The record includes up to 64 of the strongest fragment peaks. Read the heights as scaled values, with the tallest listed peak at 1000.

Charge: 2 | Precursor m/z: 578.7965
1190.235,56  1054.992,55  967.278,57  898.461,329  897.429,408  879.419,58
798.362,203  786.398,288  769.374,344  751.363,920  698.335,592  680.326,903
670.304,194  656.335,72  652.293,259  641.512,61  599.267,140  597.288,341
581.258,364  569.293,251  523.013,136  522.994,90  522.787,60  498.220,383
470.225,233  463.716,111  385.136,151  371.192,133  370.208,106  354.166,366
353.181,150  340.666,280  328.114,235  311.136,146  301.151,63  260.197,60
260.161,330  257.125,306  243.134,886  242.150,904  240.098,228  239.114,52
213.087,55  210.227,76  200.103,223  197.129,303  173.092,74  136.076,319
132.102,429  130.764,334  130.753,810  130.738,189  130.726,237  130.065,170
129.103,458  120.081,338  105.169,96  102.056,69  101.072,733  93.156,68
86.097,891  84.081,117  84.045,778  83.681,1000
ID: VPDDGLTAQQL
ID confidence: 0.99
Chemical formula: C49H81N13O19
Share of listed intensity explained: 54%
Cleavages seen: 6 of 10
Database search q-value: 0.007
From protein: Inosine-5'-monophosphate dehydrogenase 2 (IMPDH2, P12268)
Location: 13-23
Taxon: Homo sapiens
Observed mass: 1155.578 Da
Order not shown by the fragments: V1-P2, D3-L6
Fragment assignments:
- 84.045: Q-NH3 immonium
- 86.097: L/I immonium
- 101.072: Q immonium
- 132.102: y1
- 197.129: b2
- 242.150: y2-H2O
- 243.134: y2-NH3
- 260.161: y2
- 301.151: int TAQ
- 328.114: int PDD
- 370.208: y3-H2O
- 371.192: y3-NH3
- 385.136: int PDDG
- 498.220: int PDDGL
- 569.293: a6
- 597.288: b6
- 599.267: int PDDGLT
- 680.326: b7-H2O
- 698.335: b7
- 751.363: b8-H2O
- 769.374: b8
- 879.419: b9-H2O
- 897.429: b9

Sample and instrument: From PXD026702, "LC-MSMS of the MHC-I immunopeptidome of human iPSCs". The sample under study is from Homo sapiens. Sample details: strain: Fibro-iPSC; material: cells; treatment: untreated; extract: MHC class I immunoprecipitation (W6/32). Which protease was used? None; the peptides were measured undigested. Analysis was carried out on Q Exactive HF.